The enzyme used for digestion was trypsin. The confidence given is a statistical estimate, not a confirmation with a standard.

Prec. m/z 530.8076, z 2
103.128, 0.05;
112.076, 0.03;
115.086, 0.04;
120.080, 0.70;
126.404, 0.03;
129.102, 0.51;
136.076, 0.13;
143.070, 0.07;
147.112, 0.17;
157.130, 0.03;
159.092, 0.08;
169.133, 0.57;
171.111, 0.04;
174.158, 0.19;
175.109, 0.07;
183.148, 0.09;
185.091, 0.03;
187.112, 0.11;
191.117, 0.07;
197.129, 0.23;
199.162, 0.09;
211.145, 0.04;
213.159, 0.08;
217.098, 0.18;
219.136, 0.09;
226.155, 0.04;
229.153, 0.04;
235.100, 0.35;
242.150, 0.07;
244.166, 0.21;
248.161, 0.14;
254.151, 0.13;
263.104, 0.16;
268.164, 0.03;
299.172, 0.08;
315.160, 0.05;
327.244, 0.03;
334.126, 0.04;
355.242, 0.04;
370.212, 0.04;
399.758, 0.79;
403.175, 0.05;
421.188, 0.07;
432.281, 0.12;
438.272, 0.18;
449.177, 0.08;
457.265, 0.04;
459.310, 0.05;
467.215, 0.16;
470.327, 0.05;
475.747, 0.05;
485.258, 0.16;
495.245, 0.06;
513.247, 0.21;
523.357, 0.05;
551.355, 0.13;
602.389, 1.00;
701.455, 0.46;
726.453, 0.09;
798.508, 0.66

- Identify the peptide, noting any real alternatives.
  FDPVGLALTK
Estimated confidence: secure

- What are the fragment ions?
    147.112 y1+
  248.161 y2+
  432.281 y4+
  602.389 y6+
  701.455 y7+
  798.508 y8+
  399.758 y8++
  263.104 b2+
  129.102 y1-H2O+
  169.133 PV-CO internal
  197.129 PV internal
  242.150 GLA internal
  254.151 PVG internal
  438.272 PVGLA internal
  551.355 PVGLAL internal
  120.080 imm F